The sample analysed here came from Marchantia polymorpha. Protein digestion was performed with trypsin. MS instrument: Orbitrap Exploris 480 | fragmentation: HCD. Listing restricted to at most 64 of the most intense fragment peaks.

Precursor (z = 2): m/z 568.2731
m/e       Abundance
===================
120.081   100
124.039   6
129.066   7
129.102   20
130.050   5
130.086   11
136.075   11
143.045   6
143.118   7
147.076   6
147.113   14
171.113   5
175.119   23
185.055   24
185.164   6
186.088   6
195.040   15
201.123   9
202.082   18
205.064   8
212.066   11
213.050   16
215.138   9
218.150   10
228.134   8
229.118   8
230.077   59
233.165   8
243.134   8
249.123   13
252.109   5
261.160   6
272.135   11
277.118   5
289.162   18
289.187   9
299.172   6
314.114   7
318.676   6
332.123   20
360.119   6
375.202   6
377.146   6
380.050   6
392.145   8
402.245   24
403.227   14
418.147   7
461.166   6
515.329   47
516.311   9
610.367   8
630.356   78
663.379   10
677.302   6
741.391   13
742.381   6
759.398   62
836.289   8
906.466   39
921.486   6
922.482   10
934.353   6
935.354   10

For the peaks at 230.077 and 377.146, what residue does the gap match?
Spacing 147.069 -> phenylalanine (F), residue mass 147.068.

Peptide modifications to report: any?
No modification to report.

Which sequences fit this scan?
* DNFEDLLNR, probability 99%

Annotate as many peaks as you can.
[(175.12, "y1+ +R"), (289.16, "y2+ +N"), (402.25, "y3+ +L"), (515.33, "y4+ +L"), (630.36, "y5+ +D"), (759.40, "y6+ +E"), (906.47, "y7+ +F"), (230.08, "b2+ +DN"), (377.15, "b3+ +F"), (272.14, "y2-NH3+"), (741.39, "y6-H2O+"), (212.07, "b2-H2O+"), (213.05, "b2-NH3+"), (360.12, "b3-NH3+"), (202.08, "a2+"), (201.12, "internal DL-CO"), (228.13, "internal LN"), (229.12, "internal DL"), (249.12, "internal FE-CO"), (277.12, "internal FE"), (392.15, "internal FED"), (120.08, "F immonium")]

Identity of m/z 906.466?
It is y7+ at m/z 906.466: the last 7 residues (FEDLLNR), charge 1+.

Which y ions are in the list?
y1, y2, y3, y4, y5, y6 and y7.

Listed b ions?
b2 and b3.

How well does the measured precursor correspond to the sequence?
With a calculated m/z of 568.2726, the error comes to +1.0 ppm.